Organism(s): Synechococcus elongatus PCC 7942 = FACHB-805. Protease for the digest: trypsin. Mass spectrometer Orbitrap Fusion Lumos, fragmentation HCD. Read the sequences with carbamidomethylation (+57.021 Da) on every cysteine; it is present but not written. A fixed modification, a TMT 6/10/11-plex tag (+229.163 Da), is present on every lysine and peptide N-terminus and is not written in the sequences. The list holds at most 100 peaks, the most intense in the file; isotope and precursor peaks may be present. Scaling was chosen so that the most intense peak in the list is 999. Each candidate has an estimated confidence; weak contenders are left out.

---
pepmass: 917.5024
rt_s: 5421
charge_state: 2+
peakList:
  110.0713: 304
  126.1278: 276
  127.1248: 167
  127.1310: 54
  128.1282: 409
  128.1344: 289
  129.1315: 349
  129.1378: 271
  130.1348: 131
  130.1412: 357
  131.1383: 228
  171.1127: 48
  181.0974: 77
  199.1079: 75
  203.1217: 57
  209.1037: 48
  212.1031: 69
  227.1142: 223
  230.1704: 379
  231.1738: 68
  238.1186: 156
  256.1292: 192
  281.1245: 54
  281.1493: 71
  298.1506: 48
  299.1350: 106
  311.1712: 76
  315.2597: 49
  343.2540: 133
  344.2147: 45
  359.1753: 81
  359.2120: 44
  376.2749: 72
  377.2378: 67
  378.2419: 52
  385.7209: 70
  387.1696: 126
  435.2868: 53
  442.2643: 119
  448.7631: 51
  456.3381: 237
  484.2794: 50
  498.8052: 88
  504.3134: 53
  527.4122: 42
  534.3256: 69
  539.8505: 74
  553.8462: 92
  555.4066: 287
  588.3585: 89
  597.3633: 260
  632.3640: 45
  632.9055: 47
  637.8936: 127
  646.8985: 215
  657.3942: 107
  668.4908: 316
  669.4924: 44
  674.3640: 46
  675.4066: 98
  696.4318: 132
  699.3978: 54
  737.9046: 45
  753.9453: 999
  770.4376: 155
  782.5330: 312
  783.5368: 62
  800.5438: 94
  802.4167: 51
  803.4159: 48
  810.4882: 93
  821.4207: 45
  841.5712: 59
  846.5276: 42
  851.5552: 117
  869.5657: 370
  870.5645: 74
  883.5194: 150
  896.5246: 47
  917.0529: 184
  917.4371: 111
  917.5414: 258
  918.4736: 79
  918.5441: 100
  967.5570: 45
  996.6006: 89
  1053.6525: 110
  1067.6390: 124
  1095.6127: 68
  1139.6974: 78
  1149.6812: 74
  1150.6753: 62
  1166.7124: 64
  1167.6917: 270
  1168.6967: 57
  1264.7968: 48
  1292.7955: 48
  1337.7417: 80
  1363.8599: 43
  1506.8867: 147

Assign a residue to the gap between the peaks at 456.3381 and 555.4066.
Subtraction gives 99.0685, which matches the residue mass of valine (V) (99.0684).

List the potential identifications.
LLVLNSPSNPTGMVY
Confidence: confident
Next best: nothing close

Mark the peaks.
m/z 126.1278: tag reporter
m/z 127.1248: tag reporter
m/z 127.1310: tag reporter
m/z 128.1282: tag reporter
m/z 128.1344: tag reporter
m/z 129.1315: tag reporter
m/z 129.1378: tag reporter
m/z 130.1348: tag reporter
m/z 130.1412: tag reporter
m/z 131.1383: tag reporter
m/z 230.1704: intact tag
m/z 231.1738: intact tag isotope
m/z 238.1186: int. PTG-H2O
m/z 256.1292: int. PTG
m/z 281.1245: int. NSP-H2O
m/z 281.1493: y2
m/z 299.1350: int. NSP
m/z 315.2597: a1
m/z 343.2540: b1
m/z 387.1696: int. PTGM
m/z 456.3381: b2
m/z 527.4122: a3
m/z 555.4066: b3
m/z 668.4908: b4
m/z 669.4924: b4 isotope
m/z 782.5330: b5
m/z 783.5368: b5 isotope
m/z 841.5712: a6
m/z 851.5552: b6-H2O
m/z 869.5657: b6
m/z 870.5645: b6 isotope
m/z 1053.6525: b8
m/z 1139.6974: a9
m/z 1149.6812: b9-H2O
m/z 1150.6753: b9-H2O isotope
m/z 1167.6917: b9
m/z 1168.6967: b9 isotope

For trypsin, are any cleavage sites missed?
No, none.